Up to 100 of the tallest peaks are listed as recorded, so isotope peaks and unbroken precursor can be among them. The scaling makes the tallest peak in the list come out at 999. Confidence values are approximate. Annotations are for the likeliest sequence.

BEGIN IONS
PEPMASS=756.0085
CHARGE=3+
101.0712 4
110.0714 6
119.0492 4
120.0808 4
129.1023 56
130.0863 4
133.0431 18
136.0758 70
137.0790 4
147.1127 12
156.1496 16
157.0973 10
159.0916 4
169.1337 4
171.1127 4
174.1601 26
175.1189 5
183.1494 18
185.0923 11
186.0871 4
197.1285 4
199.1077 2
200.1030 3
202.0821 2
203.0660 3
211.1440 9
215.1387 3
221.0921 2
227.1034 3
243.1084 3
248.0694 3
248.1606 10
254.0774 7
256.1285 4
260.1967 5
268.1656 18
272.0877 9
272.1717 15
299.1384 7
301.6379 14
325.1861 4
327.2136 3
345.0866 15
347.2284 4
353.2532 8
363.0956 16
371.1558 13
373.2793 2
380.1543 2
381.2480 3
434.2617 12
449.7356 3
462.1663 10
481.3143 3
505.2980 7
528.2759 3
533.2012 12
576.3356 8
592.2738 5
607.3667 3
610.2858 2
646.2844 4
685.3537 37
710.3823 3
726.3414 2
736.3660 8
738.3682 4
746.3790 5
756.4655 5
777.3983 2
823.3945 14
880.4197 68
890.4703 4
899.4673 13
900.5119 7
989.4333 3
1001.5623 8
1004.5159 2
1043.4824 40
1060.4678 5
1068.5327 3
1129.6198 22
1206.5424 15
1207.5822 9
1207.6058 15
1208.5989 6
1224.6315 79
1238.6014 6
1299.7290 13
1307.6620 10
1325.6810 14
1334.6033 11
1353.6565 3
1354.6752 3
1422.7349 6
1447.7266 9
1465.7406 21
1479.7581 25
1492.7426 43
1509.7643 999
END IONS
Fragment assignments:
147.1127 → y1+ +K
248.1606 → y2+ +T
347.2284 → y3+ +V
434.2617 → y4+ +S
505.2980 → y5+ +A
576.3356 → y6+ +A
736.3660 → y7+ +C[Carbamidomethyl]
823.3945 → y8+ +S
880.4197 → y9+ +G
1043.4824 → y10+ +Y
1206.5424 → y11+ +Y
1334.6033 → y13+ +GA
203.0660 → b2+ +DS
363.0956 → b3+ +C[Carbamidomethyl]
462.1663 → b4+ +V
533.2012 → b5+ +A
646.2844 → b6+ +L
989.4333 → b10+
1060.4678 → b11+ +A
129.1023 → y1-H2O+
130.0863 → y1-NH3+
345.0866 → b3-H2O+
101.0712 → Q immonium
133.0431 → C(cam) immonium
136.0758 → Y immonium
137.0790 → Y immonium isotope
Hits:
1) DSC[Carbamidomethyl]VALTGQGAYYGSC[Carbamidomethyl]AASVTK: 90%
Modified residues: carbamidomethylation on C3 and carbamidomethylation on C16
Share of listed intensity explained: 21%
Bonds covered: 18 of 21
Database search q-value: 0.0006
Precursor neutral mass: 2265.004 Da
Cleavage: one end was not made by the enzyme

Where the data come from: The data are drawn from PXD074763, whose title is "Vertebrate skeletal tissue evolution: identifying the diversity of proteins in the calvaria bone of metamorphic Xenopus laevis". Taxon: Xenopus laevis. Recorded for this sample: material: calvaria bone (frontoparietal); time: stage NF60 (metamorphic tadpole). Peptides were produced with trypsin as the protease. Source instrument: Q Exactive HF-X. Multiply charged fragments may be listed at their singly charged m/z, since the data were charge-deconvoluted.